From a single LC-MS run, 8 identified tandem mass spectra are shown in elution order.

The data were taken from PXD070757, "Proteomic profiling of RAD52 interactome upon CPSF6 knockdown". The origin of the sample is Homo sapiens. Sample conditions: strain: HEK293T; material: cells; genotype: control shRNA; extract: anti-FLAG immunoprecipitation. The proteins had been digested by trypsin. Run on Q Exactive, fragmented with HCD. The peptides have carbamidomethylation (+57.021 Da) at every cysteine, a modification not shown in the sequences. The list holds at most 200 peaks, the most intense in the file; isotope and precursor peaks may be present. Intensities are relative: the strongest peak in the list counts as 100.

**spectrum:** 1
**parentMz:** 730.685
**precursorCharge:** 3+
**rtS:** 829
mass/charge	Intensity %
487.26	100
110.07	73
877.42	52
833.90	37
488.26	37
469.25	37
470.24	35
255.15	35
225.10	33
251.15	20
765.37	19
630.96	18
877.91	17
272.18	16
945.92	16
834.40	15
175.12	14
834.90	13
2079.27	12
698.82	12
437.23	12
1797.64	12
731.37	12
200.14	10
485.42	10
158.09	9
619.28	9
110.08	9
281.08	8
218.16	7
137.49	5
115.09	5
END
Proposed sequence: WLHSHSGRPSATSSPDQPSR, 0.90
Monoisotopic mass: 2189.0362 Da
Intensity explained: 78%
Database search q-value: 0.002
Peak annotations: 110.07 imm H, 158.09 y1-NH3, 175.12 y1, 225.10 int HS, 251.15 int LH, 272.18 a2, 437.23 b3, 469.25 y4-H2O, 470.24 y4-NH3, 487.26 y4, 488.26 y4 M+1, 630.96 y18+++, 765.37 y15++, 833.90 y16++, 834.40 y16++ M+1, 834.90 y16++ M+2, 877.42 y17++, 877.91 y17++ M+1

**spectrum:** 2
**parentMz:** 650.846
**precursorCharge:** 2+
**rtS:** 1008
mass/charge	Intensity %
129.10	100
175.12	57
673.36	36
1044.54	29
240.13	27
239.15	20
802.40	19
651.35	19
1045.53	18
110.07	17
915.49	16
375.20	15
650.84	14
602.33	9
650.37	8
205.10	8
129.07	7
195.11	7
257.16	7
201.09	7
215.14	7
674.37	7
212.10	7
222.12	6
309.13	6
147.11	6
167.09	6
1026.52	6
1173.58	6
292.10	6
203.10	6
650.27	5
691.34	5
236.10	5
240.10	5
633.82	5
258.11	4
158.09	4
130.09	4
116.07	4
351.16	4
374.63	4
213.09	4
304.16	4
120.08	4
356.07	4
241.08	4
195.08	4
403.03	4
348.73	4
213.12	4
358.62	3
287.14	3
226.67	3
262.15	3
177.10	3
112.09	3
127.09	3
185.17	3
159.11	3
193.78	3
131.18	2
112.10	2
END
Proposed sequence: KQELEAQVAER, 0.99
Monoisotopic mass: 1299.6783 Da
Intensity explained: 52%
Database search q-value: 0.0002
Peak annotations: 112.09 imm R-NH3, 158.09 y1-NH3, 175.12 y1, 201.09 int EA, 239.15 b2-H2O, 240.10 int QE-H2O, 240.13 b2-NH3, 257.16 b2, 258.11 int QE, 287.14 y2-NH3, 304.16 y2, 375.20 y3, 602.33 y5, 650.84 precursor++, 651.35 precursor++ M+1, 673.36 y6, 674.37 y6 M+1, 802.40 y7, 915.49 y8, 1026.52 y9-H2O, 1044.54 y9, 1045.53 y9 M+1

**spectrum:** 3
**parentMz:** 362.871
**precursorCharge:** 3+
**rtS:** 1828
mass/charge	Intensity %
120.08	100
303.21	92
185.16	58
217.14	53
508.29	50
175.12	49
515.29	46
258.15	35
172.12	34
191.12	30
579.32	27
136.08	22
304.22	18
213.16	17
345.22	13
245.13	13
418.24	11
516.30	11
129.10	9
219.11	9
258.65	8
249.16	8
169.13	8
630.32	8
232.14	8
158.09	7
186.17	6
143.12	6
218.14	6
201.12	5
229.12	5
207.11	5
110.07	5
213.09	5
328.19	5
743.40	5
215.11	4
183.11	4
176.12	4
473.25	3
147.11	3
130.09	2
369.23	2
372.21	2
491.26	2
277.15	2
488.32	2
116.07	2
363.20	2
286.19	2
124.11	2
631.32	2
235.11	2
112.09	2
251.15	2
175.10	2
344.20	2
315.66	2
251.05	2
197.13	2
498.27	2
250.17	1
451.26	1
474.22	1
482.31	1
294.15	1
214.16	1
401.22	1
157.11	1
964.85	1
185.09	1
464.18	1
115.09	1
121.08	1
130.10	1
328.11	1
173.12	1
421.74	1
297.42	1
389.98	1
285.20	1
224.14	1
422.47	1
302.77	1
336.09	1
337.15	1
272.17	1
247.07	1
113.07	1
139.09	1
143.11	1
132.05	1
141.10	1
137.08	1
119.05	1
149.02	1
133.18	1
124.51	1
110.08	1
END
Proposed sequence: MLVIDPDKR, 0.99
Monoisotopic mass: 1085.5903 Da
Intensity explained: 54%
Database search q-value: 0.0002
Peak annotations: 112.09 imm R-NH3, 157.11 y1-H2O, 158.09 y1-NH3, 175.12 y1, 176.12 y1 M+1, 185.09 int DP-CO, 185.16 int LV-CO, 186.17 int LV-CO M+1, 201.12 int ID-CO, 213.09 int DP, 213.16 int LV, 214.16 int LV M+1, 217.14 a2, 218.14 a2 M+1, 229.12 int ID, 245.13 b2, 258.15 y4++, 258.65 y4++ M+1, 285.20 y2-H2O, 286.19 y2-NH3, 303.21 y2, 304.22 y2 M+1, 315.66 y5++, 328.11 int DPD, 344.20 b3, 372.21 y6++, 401.22 y3-NH3, 418.24 y3, 421.74 y7++, 498.27 y4-NH3, 515.29 y4, 516.30 y4 M+1, 630.32 y5, 631.32 y5 M+1, 743.40 y6

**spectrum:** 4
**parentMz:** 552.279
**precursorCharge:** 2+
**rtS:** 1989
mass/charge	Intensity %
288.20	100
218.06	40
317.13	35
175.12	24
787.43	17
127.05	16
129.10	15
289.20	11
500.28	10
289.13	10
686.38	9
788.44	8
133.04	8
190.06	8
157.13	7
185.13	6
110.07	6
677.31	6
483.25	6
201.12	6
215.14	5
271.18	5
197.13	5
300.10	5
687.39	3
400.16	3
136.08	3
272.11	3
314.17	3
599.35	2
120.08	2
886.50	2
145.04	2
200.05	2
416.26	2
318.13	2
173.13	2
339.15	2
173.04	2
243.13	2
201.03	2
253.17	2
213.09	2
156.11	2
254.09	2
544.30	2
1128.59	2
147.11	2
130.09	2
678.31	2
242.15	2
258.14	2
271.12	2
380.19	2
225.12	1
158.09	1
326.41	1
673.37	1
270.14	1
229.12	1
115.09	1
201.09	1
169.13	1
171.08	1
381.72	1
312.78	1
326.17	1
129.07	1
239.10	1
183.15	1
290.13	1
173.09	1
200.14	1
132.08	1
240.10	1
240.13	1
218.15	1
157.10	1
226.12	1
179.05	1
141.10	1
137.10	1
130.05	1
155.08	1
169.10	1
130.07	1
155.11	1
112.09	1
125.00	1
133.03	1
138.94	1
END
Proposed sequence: CGVTSVPDIR, 0.99
Monoisotopic mass: 1102.5441 Da
Intensity explained: 72%
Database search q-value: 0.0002
Peak annotations: 112.09 imm R-NH3, 129.10 int GV-CO, 133.04 a1, 157.10 int GV, 158.09 y1-NH3, 169.13 int VP-CO, 173.13 int VT-CO, 175.12 y1, 190.06 a2, 197.13 int VP, 200.05 b2-H2O, 201.12 int VT, 213.09 int PD, 218.06 b2, 229.12 int DI, 240.13 int GVT-H2O, 258.14 int GVT, 271.18 y2-NH3, 288.20 y2, 289.13 a3, 289.20 y2 M+1, 317.13 b3, 318.13 b3 M+1, 400.16 b4-H2O, 483.25 y4-NH3, 500.28 y4, 599.35 y5, 686.38 y6, 687.39 y6 M+1, 787.43 y7, 886.50 y8

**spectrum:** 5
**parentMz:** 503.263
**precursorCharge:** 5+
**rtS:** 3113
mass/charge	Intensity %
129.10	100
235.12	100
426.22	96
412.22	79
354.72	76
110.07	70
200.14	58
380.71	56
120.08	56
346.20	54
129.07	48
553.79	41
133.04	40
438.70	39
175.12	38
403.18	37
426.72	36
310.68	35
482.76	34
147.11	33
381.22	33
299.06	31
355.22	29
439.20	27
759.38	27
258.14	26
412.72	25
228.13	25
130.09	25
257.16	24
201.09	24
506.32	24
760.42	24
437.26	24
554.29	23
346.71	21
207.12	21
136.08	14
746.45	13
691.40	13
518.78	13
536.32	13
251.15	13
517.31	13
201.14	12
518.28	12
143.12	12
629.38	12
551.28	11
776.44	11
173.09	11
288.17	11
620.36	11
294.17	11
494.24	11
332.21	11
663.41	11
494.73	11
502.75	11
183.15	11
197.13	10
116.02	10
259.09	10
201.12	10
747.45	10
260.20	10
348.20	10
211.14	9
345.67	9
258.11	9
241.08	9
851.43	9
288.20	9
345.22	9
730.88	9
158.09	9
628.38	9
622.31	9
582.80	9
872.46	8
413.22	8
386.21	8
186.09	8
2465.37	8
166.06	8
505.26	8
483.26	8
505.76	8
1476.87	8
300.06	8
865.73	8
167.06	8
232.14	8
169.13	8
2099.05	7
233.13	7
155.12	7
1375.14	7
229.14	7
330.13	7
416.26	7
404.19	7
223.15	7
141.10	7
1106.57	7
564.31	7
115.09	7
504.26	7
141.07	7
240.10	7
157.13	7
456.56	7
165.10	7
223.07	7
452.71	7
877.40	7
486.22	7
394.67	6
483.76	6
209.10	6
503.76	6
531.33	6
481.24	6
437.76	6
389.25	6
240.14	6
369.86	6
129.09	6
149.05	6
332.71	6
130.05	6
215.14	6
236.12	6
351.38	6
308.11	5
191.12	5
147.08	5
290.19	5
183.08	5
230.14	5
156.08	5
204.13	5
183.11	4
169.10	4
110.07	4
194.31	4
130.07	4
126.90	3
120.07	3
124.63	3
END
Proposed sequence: HRLVNACLAEELPHIHAFEQK, 0.99
Monoisotopic mass: 2511.2805 Da
Intensity explained: 38%
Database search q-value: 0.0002
Peak annotations: 110.07 imm H, 120.08 imm F, 129.10 y1-H2O, 130.09 y1-NH3, 133.04 imm C(cam), 147.11 y1, 204.13 b3++, 257.16 y2-H2O, 258.14 y2-NH3, 294.17 b2, 310.68 b5++, 330.13 int AEE, 346.20 b6++, 346.71 b6++ M+1, 348.20 int LPH, 386.21 y3-H2O, 426.22 b7++, 426.72 b7++ M+1, 482.76 b8++, 483.26 b8++ M+1, 483.76 b8++ M+2, 505.26 y8++, 505.76 y8++ M+1, 506.32 b4, 518.28 b9++, 518.78 b9++ M+1, 551.28 y4, 553.79 y9++, 554.29 y9++ M+1, 582.80 b10++, 620.36 b5, 622.31 y5, 663.41 a6, 691.40 b6, 759.38 y6, 851.43 b7, 872.46 y7, 1106.57 y9

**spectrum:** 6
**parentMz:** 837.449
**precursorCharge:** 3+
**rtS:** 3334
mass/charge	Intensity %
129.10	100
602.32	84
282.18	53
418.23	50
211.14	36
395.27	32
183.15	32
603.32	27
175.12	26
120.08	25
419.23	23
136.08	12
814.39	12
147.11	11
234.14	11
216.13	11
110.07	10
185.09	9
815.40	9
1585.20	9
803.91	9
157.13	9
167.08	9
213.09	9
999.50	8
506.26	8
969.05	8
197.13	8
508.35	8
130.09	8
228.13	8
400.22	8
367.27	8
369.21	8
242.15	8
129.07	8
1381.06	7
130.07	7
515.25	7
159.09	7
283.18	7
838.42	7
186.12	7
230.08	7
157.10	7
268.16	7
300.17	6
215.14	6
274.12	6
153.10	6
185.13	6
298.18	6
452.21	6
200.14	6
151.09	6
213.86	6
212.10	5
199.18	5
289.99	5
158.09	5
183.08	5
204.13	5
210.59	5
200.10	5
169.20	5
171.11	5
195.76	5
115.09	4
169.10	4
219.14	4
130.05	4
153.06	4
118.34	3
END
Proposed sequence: KSPLALLAQTCSQIGKPDPSPSSK, 0.90
Monoisotopic mass: 2509.3210 Da
Intensity explained: 52%
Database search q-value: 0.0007
Peak annotations: 129.10 y1-H2O, 130.09 y1-NH3, 147.11 y1, 157.10 b3++, 216.13 b2, 234.14 y2, 282.18 int PLA, 283.18 int PLA M+1, 298.18 int SPL, 369.21 int SPLA, 395.27 int PLAL, 400.22 y4-H2O, 418.23 y4, 419.23 y4 M+1, 508.35 int PLALL, 602.32 y6, 603.32 y6 M+1, 814.39 y8, 815.40 y8 M+1, 999.50 y10

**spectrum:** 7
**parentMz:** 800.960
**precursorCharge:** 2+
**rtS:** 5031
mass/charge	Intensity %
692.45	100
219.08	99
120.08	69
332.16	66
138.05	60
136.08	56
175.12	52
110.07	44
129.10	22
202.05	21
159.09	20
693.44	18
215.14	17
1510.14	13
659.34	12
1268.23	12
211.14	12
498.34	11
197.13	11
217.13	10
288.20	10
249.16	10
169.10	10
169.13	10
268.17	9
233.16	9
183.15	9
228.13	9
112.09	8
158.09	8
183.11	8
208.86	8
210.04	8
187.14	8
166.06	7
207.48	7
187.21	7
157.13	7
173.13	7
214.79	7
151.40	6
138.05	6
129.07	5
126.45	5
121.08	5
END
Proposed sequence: AM[+15.9949]LLTSYLPPPLLR, 0.90
Monoisotopic mass: 1599.9058 Da
Intensity explained: 54%
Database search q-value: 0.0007
Peak annotations: 112.09 imm R-NH3, 136.08 imm Y, 158.09 y1-NH3, 175.12 y1, 183.15 int LP-CO, 187.14 int LT-CO, 197.13 int LT-H2O, 211.14 int LP, 215.14 int LT, 219.08 b2, 268.17 b3-CH4SO, 288.20 y2, 332.16 b3, 498.34 y4, 692.45 y6, 693.44 y6 M+1

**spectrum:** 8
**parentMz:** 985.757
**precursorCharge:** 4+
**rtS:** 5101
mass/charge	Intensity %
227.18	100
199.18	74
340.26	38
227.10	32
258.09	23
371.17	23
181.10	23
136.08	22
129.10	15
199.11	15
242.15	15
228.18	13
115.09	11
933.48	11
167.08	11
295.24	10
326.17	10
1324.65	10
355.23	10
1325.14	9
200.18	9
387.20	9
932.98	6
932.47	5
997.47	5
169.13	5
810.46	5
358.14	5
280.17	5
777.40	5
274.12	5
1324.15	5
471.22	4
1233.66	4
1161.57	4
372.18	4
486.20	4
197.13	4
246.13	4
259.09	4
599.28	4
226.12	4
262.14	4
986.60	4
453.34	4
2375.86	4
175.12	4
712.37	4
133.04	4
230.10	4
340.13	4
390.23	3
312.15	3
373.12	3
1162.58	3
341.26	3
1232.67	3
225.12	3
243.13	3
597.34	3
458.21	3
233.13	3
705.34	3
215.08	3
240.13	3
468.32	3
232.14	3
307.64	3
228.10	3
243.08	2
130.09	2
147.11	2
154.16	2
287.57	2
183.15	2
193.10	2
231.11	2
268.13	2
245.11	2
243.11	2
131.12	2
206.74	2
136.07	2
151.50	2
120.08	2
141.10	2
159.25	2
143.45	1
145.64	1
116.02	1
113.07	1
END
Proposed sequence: ILLLQNDPCLLPEVCLLYNKGEALYGYCNLKDK, 0.90
Monoisotopic mass: 3938.9984 Da
Intensity explained: 72%
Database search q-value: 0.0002
Peak annotations: 129.10 y1-H2O, 130.09 y1-NH3, 133.04 imm C(cam), 136.08 imm Y, 147.11 y1, 199.11 int PE-CO, 199.18 a2, 200.18 a2 M+1, 227.10 int PE, 227.18 b2, 228.10 int PE M+1, 228.18 b2 M+1, 230.10 int PC-CO, 242.15 int LQ, 243.11 int QN, 245.11 y2-NH3, 246.13 int CL-CO, 258.09 int PC, 259.09 int PC M+1, 262.14 y2, 274.12 int CL, 326.17 int PEV, 340.26 b3, 341.26 b3 M+1, 355.23 int LLQ, 358.14 int QND, 371.17 int PCL, 372.18 int PCL M+1, 373.12 int DPC, 387.20 int CLL, 390.23 y3, 453.34 b4, 468.32 int LLLQ, 471.22 int LQND, 486.20 int DPCL, 712.37 int PEVCLL, 777.40 y6, 810.46 b7, 997.47 y8, 1161.57 y19++, 1324.15 y22++, 1324.65 y22++ M+1